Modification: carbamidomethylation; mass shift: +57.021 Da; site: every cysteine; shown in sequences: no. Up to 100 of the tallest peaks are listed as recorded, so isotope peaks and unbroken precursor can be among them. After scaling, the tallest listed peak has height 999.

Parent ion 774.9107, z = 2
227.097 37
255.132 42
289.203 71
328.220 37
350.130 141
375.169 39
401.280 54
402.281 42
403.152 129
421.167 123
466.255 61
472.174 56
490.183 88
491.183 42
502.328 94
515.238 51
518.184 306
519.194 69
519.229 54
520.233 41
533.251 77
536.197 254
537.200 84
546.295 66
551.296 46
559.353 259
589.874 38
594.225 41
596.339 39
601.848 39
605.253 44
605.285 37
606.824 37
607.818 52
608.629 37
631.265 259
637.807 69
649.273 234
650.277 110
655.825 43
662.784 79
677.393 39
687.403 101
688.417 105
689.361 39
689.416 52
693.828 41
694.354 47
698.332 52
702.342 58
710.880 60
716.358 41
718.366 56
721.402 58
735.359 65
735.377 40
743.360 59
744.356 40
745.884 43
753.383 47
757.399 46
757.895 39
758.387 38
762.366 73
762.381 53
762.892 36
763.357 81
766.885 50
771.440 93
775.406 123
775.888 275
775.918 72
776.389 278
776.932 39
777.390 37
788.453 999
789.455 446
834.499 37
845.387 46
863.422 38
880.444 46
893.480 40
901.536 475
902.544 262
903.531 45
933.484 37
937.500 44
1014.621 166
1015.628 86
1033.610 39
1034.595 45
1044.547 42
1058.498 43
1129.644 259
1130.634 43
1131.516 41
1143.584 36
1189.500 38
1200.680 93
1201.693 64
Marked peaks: 401.28 [y3 +ILR]; 502.33 [y4 +T]; 559.35 [y5 +G]; 687.40 [y6 +Q]; 788.45 [y7 +T]; 901.54 [y8 +I]; 1014.62 [y9 +L]; 350.13 [b3 +EGY]; 421.17 [b4 +A]; 403.15 [b4-H2O]; 518.18 [b5-NH3]; 631.27 [b6-NH3]; 743.36 [b7-H2O]; 845.39 [b8-NH3]; 1131.52 [b11-NH3]; 328.22 [internal LIT]; 789.46 [y7 isotope]; 902.54 [y8 isotope]; 1015.63 [y9 isotope]
Best match: EGYANLITQGTILR
Certainty: 99%
Competing matches: none in contention
Mass error: -15.4 ppm; Explained intensity: 43%; Measured neutral mass: 1547.807 Da; Order not fixed by the main ion series: E1-Y3, I12-R14

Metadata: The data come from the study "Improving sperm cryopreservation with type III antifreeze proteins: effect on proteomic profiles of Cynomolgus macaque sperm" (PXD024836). Experimental condition: organism: Macaca fascicularis; material: sperm. Peptides were generated by digestion with trypsin. MS/MS acquired on timsTOF Pro.